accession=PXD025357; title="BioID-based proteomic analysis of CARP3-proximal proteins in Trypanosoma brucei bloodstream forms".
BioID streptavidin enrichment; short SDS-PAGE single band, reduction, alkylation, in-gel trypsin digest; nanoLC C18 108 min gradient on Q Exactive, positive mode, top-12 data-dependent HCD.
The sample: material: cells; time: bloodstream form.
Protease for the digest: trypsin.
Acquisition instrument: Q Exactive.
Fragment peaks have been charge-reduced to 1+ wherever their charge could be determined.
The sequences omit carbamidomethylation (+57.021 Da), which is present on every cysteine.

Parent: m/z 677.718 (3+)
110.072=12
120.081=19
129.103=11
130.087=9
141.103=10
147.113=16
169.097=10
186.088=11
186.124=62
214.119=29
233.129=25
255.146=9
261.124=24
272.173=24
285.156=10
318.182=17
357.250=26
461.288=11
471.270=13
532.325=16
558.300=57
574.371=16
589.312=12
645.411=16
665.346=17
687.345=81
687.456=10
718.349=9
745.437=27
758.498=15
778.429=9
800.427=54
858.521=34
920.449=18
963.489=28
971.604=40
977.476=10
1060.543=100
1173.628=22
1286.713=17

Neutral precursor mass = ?
The value is 2030.132 Da, the product of (m/z − 1.00728) and 3.

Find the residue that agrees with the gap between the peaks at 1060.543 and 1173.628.
gap=113.085; residue=leucine or isoleucine (L/I); residue mass=113.084

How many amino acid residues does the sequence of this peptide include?
A total of 18 residues.

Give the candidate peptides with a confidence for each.
  NVAPIHLILPYLESAQPR (0.99)

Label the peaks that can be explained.
272.17: y2, 471.27: y4, 558.30: y5, 687.35: y6, 800.43: y7, 963.49: y8, 1060.54: y9, 1173.63: y10, 1286.71: y11, 214.12: b2, 285.16: b3, 745.44: b7, 858.52: b8, 971.60: b9, 255.15: y2-NH3, 186.12: a2, 141.10: AP-CO internal, 169.10: AP internal, 233.13: PY-CO internal, 261.12: PY internal, 461.29: PIHL internal, 574.37: PIHLI internal, 687.46: PIHLIL internal, 110.07: imm. H

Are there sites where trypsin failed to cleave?
None were missed.

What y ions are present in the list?
y2, y4, y5, y6, y7, y8, y9, y10 and y11.

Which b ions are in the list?
b2, b3, b7, b8 and b9.